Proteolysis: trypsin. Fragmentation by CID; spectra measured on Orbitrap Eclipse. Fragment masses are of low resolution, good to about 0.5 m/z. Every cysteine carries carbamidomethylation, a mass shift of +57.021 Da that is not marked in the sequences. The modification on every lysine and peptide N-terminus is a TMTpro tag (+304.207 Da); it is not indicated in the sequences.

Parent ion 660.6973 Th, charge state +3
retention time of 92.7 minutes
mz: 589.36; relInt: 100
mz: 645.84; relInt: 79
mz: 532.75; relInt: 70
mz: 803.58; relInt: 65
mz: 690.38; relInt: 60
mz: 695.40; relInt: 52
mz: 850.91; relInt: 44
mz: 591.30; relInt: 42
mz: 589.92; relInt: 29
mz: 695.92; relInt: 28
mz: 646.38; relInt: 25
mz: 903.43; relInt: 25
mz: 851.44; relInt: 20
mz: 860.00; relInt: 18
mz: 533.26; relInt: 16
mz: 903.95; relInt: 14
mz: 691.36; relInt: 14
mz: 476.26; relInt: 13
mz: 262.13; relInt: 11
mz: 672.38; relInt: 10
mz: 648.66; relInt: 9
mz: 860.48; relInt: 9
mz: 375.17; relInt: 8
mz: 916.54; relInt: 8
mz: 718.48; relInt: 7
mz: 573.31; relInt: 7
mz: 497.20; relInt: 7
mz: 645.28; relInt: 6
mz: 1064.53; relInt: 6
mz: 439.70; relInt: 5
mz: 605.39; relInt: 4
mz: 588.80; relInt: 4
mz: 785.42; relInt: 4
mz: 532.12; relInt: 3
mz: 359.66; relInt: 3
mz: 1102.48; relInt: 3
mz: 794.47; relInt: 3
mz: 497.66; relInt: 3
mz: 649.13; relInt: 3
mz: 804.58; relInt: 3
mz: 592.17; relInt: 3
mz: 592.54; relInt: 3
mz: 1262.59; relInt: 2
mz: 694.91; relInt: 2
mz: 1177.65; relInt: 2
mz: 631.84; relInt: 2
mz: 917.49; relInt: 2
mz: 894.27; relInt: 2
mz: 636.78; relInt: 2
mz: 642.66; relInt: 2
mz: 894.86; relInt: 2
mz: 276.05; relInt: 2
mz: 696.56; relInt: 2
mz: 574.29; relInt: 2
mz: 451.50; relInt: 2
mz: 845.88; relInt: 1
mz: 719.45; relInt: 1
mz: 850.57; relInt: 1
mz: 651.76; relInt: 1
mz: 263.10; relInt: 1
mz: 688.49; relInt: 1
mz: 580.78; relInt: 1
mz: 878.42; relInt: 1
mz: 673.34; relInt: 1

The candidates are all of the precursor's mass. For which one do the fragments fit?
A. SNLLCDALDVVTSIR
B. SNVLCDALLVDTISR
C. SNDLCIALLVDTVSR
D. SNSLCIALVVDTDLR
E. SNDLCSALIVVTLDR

Which one? B, SNVLCDALLVDTISR. Tally of matched b and y ions: 4 for A, 17 for B, 4 for C, 4 for D and 2 for E.

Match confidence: very high
Peak identities: 262.13 y2+ +SR | 375.17 y3+ +I | 476.26 y4+ +T | 591.30 y5+ +D | 690.38 y6+ +V | 916.54 y8+ +LL | 1102.48 y10+ +DA | 1262.59 y11+ +C | 631.84 y11++ | 605.39 b3+ +SNV | 718.48 b4+ +L | 878.42 b5+ +C | 1064.53 b7+ +DA | 532.75 b7++ | 1177.65 b8+ +L | 589.36 b8++ | 645.84 b9++ +L | 695.40 b10++ +V | 860.00 b13++ +DTI | 903.43 b14++ +S | 573.31 y5-H2O+ | 672.38 y6-H2O+ | 785.42 y7-H2O+ | 794.47 b12-H2O++ | 850.91 b13-H2O++ | 803.58 b12++ or y7+ | 574.29 y5-H2O+ isotope | 592.17 y5+ isotope | 673.34 y6-H2O+ isotope | 691.36 y6+ isotope | 719.45 b4+ isotope | 917.49 y8+ isotope